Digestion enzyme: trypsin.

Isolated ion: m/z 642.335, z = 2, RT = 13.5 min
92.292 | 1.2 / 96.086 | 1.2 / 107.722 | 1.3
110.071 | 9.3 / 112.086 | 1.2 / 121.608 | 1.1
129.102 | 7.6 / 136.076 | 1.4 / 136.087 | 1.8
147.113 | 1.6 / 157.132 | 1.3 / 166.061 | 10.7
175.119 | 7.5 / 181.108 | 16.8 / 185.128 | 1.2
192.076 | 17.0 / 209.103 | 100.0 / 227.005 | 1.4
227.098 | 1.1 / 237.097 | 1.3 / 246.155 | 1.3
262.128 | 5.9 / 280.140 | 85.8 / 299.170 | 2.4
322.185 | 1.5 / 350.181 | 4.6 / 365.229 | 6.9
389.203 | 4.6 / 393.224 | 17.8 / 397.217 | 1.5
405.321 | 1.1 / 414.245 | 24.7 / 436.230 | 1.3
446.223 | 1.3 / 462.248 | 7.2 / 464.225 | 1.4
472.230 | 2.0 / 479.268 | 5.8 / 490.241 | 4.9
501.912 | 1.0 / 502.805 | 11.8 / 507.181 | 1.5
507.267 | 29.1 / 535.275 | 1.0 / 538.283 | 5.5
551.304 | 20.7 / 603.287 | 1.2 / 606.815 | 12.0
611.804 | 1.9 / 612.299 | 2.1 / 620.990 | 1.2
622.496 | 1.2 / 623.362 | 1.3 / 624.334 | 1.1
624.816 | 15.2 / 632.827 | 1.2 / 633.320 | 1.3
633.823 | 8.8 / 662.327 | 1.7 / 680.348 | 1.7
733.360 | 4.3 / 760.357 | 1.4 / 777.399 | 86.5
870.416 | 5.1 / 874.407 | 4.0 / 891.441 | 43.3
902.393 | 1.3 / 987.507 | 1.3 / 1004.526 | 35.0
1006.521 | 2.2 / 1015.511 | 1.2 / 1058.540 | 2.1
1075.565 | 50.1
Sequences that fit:
1) AHALNPEHPAAR (prob. 99%)
Elemental formula: C55H86N20O16
Calculated mass: 1282.6531 Da
Share of listed intensity explained: 84%
Bonds covered: 10 of 11
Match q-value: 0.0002
Order taken from the database: P9-A10
Assignments: [(175.119, "y1"), (246.155, "y2"), (414.245, "y4"), (551.304, "y5"), (680.348, "y6"), (777.399, "y7"), (389.203, "y7²⁺"), (891.441, "y8"), (446.223, "y8²⁺"), (1004.526, "y9"), (1075.565, "y10"), (538.283, "y10²⁺"), (606.815, "y11²⁺"), (209.103, "b2"), (280.140, "b3"), (393.224, "b4"), (507.267, "b5"), (733.360, "b7"), (870.416, "b8"), (397.217, "y4-NH3"), (874.407, "y8-NH3"), (987.507, "y9-NH3"), (1058.540, "y10-NH3"), (262.128, "b3-H2O"), (490.241, "b5-NH3"), (181.108, "a2"), (365.229, "a4"), (479.268, "a5"), (633.320, "p-H2O²⁺"), (633.823, "p-NH3²⁺"), (157.132, "AL-CO internal"), (185.128, "AL internal"), (299.170, "ALN internal"), (322.185, "HAL internal"), (436.230, "HALN internal"), (603.287, "PEHPAA internal"), (110.071, "imm. H"), (112.086, "imm. R-NH3")]